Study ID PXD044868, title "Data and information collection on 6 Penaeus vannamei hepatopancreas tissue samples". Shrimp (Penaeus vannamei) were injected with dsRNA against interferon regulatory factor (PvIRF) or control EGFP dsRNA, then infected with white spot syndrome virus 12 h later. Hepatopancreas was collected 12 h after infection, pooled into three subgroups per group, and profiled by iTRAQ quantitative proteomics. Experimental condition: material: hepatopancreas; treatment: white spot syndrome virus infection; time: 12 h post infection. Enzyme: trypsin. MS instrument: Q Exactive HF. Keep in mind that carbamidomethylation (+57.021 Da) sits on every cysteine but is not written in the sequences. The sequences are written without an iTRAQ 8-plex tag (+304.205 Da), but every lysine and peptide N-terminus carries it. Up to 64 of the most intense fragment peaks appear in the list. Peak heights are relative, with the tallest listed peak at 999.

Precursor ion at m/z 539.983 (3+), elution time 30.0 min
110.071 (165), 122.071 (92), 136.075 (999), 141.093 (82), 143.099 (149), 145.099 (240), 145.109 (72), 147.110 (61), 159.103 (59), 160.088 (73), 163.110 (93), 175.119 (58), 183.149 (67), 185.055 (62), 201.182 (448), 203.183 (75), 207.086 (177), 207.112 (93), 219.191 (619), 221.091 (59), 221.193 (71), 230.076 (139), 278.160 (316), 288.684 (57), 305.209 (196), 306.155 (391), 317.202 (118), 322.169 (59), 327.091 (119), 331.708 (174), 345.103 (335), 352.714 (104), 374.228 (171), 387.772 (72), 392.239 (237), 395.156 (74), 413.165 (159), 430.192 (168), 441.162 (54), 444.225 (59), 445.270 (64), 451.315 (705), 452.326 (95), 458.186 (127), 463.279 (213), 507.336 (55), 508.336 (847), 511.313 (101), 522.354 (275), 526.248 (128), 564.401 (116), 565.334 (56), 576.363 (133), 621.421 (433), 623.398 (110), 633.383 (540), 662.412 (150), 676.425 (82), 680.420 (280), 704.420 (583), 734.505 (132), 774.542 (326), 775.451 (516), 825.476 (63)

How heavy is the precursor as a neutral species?
1616.927 Da = 3 × (m/z − 1.00728).

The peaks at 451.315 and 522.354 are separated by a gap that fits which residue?
The difference is 71.039, which corresponds to alanine (A), residue mass 71.037.

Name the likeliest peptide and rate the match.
{"SALGAAYGTAK": 0.99}

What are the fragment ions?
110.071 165 unknown
122.071 92 unknown
136.075 999 immonium Y
141.093 82 unknown
143.099 149 unknown
145.099 240 unknown
145.109 72 unknown
147.110 61 unknown
159.103 59 unknown
160.088 73 unknown
163.110 93 unknown
175.119 58 unknown
183.149 67 unknown
185.055 62 unknown
201.182 448 unknown
203.183 75 unknown
207.086 177 unknown
207.112 93 unknown
219.191 619 unknown
221.091 59 unknown
221.193 71 unknown
230.076 139 unknown
278.160 316 unknown
288.684 57 unknown
305.209 196 cleaved tag
306.155 391 unknown
317.202 118 unknown
322.169 59 unknown
327.091 119 unknown
331.708 174 y4-H2O++
345.103 335 unknown
352.714 104 unknown
374.228 171 unknown
387.772 72 unknown
392.239 237 b1+
395.156 74 unknown
413.165 159 unknown
430.192 168 unknown
441.162 54 unknown
444.225 59 unknown
445.270 64 b2-H2O+
451.315 705 y1+
452.326 95 unknown
458.186 127 unknown
463.279 213 b2+
507.336 55 unknown
508.336 847 unknown
511.313 101 unknown
522.354 275 y2+
526.248 128 unknown
564.401 116 unknown
565.334 56 unknown
576.363 133 b3+
621.421 433 unknown
623.398 110 y3+
633.383 540 b4+
662.412 150 y4-H2O+
676.425 82 a5+
680.420 280 y4+
704.420 583 b5+
734.505 132 unknown
774.542 326 unknown
775.451 516 b6+
825.476 63 y5-H2O+